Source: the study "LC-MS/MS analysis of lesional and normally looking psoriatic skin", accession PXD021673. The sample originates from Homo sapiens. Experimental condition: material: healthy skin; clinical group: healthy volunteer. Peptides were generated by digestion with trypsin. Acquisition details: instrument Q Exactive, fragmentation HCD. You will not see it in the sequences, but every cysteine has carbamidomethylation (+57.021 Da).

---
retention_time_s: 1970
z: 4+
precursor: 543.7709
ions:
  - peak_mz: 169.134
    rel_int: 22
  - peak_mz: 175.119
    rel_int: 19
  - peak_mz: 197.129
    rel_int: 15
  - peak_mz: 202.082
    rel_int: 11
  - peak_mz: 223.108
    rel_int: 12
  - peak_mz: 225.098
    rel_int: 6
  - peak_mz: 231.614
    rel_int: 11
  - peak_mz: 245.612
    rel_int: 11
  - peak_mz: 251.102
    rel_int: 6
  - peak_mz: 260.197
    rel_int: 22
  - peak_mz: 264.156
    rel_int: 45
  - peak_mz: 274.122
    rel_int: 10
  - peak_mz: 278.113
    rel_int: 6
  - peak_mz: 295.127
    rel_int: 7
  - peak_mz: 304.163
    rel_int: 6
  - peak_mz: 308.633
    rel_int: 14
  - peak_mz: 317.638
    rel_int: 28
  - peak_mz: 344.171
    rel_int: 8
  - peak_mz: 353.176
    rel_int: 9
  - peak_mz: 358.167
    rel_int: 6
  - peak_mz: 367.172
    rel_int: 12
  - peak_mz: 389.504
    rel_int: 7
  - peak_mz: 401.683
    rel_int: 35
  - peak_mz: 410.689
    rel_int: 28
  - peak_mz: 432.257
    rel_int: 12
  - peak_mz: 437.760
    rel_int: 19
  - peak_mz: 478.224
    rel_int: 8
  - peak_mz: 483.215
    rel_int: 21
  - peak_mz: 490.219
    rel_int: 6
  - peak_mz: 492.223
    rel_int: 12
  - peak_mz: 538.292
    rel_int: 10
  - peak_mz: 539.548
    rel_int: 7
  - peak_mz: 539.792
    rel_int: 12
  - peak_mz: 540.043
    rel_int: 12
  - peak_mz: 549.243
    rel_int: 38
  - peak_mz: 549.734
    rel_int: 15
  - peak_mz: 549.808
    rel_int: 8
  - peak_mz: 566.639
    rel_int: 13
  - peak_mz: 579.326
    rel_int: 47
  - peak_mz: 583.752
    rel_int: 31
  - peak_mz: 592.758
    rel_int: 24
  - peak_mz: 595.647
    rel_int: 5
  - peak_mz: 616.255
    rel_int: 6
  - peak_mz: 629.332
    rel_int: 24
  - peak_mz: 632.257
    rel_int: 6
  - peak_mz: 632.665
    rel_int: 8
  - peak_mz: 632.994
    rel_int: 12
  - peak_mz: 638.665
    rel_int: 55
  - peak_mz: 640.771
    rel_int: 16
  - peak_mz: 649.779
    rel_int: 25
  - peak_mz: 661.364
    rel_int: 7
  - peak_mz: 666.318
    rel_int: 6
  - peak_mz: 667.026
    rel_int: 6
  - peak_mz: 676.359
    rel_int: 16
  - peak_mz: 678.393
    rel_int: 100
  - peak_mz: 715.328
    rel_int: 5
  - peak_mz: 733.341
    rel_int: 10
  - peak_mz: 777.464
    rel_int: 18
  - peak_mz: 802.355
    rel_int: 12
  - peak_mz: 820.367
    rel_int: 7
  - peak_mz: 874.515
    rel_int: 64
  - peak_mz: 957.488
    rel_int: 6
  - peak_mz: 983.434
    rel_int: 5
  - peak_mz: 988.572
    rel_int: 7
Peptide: HSQHGSVSYNSNPVVFKER (confidence 99%)
Modifications: none
Calculated monoisotopic mass: 2171.0508 Da
Precursor mass error: +1.7 ppm
Share of listed intensity explained: 68%
Backbone bonds with an ion: 16 of 18
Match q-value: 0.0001
Source protein: Filaggrin (FLG, P20930)
Residues: 3993-4011
Neutral mass: 2171.054 Da
Fragment annotation:
ion	m/z
y5	678.393
y7	874.515
y4	579.326
b10^2	549.243
b8-18^2	401.683
b11-18^2	583.752
b6^2	317.638
b8^2	410.689
b12^2	649.779
b11^2	592.758
int PV-28	169.134
b9-18^2	483.215
y1	175.119
y7^2	437.760
y6	777.464
b12-18^2	640.771
int PV	197.129
b6-18^2	308.633
y3	432.257
b9^2	492.223
int SY-28	223.108
b8-18	802.355
b7^2	367.172
int NS	202.082
b4^2	245.612
b7	733.341
b5^2	274.122
b8	820.367
y5-17	661.364
int SY	251.102
y2	304.163
int YN	278.113
b6-18	616.255
b2	225.098
b4	490.219
b7-18^2	358.167
b7-18	715.328
b9	983.434